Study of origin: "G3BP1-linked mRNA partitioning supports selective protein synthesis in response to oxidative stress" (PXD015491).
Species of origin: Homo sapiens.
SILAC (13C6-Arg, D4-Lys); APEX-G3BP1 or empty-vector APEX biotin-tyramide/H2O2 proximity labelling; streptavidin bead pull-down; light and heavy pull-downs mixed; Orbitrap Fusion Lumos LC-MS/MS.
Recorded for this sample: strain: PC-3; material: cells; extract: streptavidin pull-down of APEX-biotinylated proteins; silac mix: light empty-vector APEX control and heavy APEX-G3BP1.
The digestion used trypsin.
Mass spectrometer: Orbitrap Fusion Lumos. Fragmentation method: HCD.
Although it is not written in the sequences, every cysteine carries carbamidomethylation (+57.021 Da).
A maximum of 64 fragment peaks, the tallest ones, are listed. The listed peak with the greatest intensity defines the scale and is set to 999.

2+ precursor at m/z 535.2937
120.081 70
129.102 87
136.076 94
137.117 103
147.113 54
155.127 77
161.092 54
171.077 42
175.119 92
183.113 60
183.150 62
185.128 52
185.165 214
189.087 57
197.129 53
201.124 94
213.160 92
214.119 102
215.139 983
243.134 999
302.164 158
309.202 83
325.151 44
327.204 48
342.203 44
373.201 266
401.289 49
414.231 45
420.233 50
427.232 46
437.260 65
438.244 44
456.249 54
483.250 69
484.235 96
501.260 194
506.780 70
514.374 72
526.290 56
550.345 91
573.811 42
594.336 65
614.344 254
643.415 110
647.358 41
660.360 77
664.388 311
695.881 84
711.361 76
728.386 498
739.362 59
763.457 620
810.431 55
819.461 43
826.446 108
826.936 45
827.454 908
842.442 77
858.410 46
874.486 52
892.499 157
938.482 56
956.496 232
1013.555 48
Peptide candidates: {"LEVNLQAM[Oxidation]K[Label:13C(6)15N(2)]": "99%"}
Formula: C39[13C]6H80N10[15N]2O15S
Theoretical neutral mass: 1068.5729 Da
Precursor error: -0.0 ppm
Order not fixed by the main ion series: none
Fragment annotation:
120.081 70 unknown
129.102 87 unknown
136.076 94 unknown
137.117 103 y1-H2O
147.113 54 unknown
155.127 77 y1
161.092 54 unknown
171.077 42 unknown
175.119 92 unknown
183.113 60 unknown
183.150 62 unknown
185.128 52 unknown
185.165 214 unknown
189.087 57 unknown
197.129 53 unknown
201.124 94 unknown
213.160 92 unknown
214.119 102 internal VN
215.139 983 a2
243.134 999 b2
302.164 158 y2
309.202 83 y3-CH4SO
325.151 44 unknown
327.204 48 internal VNL
342.203 44 b3
373.201 266 y3
401.289 49 unknown
414.231 45 y7(2+)
420.233 50 unknown
427.232 46 internal NLQA
437.260 65 y4-CH4SO
438.244 44 unknown
456.249 54 b4
483.250 69 y4-H2O
484.235 96 y4-NH3
501.260 194 y4
506.780 70 unknown
514.374 72 unknown
526.290 56 parent-H2O(2+)
550.345 91 y5-CH4SO
573.811 42 unknown
594.336 65 unknown
614.344 254 y5
643.415 110 unknown
647.358 41 unknown
660.360 77 unknown
664.388 311 y6-CH4SO
695.881 84 unknown
711.361 76 y6-NH3
728.386 498 y6
739.362 59 unknown
763.457 620 y7-CH4SO
810.431 55 y7-NH3
819.461 43 unknown
826.446 108 unknown
826.936 45 unknown
827.454 908 y7
842.442 77 unknown
858.410 46 unknown
874.486 52 unknown
892.499 157 y8-CH4SO
938.482 56 y8-H2O
956.496 232 y8
1013.555 48 unknown